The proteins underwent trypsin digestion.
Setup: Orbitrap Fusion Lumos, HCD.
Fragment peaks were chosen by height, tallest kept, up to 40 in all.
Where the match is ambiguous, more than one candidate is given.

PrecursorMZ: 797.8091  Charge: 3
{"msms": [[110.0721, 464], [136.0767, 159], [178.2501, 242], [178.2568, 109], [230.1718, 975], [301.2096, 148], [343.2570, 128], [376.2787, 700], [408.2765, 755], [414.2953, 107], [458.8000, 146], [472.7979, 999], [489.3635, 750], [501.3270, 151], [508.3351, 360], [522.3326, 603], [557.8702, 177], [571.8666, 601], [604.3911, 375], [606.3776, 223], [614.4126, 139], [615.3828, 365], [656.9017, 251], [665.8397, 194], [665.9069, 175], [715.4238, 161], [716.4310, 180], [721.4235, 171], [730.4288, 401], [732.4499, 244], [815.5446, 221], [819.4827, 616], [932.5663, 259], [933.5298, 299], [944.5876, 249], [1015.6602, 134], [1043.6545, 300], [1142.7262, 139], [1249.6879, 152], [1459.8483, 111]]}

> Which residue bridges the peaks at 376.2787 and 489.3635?
The separation is 113.0848, consistent with leucine or isoleucine (L/I) at residue mass 113.0841.

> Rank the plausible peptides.
(tmt)-LK(tmt)DEVVSTELSQDLK(tmt) - 99%

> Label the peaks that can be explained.
  230.17 tag ion
  343.26 b1
  376.28 y1
  408.28 b3++
  472.80 b4++
  489.36 y2
  522.33 b5++
  571.87 b6++
  604.39 y3
  606.38 b7-H2O++
  615.38 b7++
  656.90 b8-H2O++
  665.91 b8++
  715.42 y4-NH3
  721.42 b9-H2O++
  730.43 b9++
  732.45 y4
  815.54 b3
  819.48 y5
  932.57 y6
  944.59 b4
  1015.66 a5
  1043.65 b5
  1142.73 b6
  1249.69 y9
  1459.85 b9

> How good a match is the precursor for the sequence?
Against the calculated m/z of 797.8032, the error is +7.4 ppm.